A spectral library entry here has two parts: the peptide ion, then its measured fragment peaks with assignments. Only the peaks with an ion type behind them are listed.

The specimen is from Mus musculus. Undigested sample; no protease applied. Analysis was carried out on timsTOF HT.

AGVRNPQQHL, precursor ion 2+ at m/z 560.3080
(269.160, 166) y(2)
(380.194, 225) y(3)-NH3
(417.717, 51) b(8)-NH3²⁺
(470.281, 128) a(5)
(494.755, 186) b(9)²⁺
(498.276, 173) b(5)
(525.283, 58) y(4)
(551.296, 72) precursor-H2O²⁺
(551.793, 359) precursor-NH3²⁺
(622.335, 186) y(5)
(695.395, 136) a(7)
(706.360, 66) b(7)-NH3
(723.388, 667) b(7)
(823.454, 385) a(8)
(834.429, 54) b(8)-NH3
(851.449, 999) b(8)
Match confidence: 99%